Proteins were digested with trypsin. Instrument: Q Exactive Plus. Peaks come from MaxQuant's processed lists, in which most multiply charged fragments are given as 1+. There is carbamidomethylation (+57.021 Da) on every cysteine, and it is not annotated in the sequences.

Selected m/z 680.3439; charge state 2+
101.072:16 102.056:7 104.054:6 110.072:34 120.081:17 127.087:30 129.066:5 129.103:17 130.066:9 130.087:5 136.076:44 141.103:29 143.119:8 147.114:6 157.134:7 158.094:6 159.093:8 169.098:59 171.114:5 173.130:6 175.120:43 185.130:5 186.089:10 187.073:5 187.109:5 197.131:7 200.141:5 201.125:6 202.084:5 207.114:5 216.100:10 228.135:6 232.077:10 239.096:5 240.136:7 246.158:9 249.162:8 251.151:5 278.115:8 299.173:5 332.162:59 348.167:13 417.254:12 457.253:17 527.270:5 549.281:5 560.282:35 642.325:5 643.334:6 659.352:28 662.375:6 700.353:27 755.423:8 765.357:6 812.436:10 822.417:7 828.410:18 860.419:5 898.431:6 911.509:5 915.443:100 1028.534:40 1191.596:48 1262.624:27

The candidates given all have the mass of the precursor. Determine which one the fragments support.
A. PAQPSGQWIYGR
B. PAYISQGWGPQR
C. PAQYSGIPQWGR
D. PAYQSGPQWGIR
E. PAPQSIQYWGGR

The answer is PAYISQGWGPQR, option B.

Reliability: 99%
Peak identities:
915.443 → y8
169.098 → b2
332.162 → b3
1191.596 → y10
136.076 → Y immonium
175.120 → y1
1028.534 → y9
141.103 → a2
1262.624 → y11
700.353 → y6
828.410 → y7
457.253 → y4
101.072 → Q immonium
216.100 → SQ internal
186.089 → QG internal
159.093 → W immonium
643.334 → y5
158.094 → y1-NH3
173.130 → IS-CO internal
201.125 → IS internal
642.325 → b6-H2O